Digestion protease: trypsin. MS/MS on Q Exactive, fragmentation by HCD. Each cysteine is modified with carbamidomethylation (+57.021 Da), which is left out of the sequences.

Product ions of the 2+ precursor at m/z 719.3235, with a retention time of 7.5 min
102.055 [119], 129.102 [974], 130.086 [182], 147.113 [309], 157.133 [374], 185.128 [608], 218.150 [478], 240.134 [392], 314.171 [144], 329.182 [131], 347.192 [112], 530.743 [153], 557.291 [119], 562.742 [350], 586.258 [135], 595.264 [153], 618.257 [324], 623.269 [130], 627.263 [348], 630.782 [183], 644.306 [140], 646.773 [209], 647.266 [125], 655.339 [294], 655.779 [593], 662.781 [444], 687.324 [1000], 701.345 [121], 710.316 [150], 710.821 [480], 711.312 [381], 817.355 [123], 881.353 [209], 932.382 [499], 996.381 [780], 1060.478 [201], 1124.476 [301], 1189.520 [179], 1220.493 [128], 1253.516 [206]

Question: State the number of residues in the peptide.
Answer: The peptide is 12 residues long.

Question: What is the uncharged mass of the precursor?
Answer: Mass (neutral) 1436.632 Da, computed as (m/z − 1.00728) × 2.

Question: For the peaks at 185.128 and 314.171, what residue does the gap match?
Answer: With a residue mass of 129.043, glutamate (E) matches the gap of 129.043.

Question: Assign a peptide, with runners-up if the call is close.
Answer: LAEKDEEM[Oxidation]EQ[Deamidated]AK - 99%

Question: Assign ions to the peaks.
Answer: 102.055 immonium E, 129.102 y1-H2O, 130.086 y1-NH3, 147.113 y1, 157.133 a2, 185.128 b2, 218.150 y2, 314.171 b3, 329.182 y3-H2O, 347.192 y3, 530.743 y9-CH4SO²⁺, 557.291 b5, 562.742 y9²⁺, 595.264 y10-CH4SO²⁺, 618.257 y10-H2O²⁺, 623.269 y5, 627.263 y10²⁺, 630.782 y11-CH4SO²⁺, 662.781 y11²⁺, 687.324 precursor-CH4SO²⁺, 710.316 precursor-H2O²⁺, 817.355 y7-CH4SO, 881.353 y7, 932.382 y8-CH4SO, 996.381 y8, 1060.478 y9-CH4SO, 1124.476 y9, 1189.520 y10-CH4SO, 1220.493 b10, 1253.516 y10

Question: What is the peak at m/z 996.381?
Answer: m/z: 996.381 | Ion: y8 | Description: the last 8 residues (DEEMEQAK), charge 1+

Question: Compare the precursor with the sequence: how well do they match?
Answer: The error is -1.1 ppm relative to the theoretical m/z of 719.3243.

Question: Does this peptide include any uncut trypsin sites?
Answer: Uncut after K4; total 1.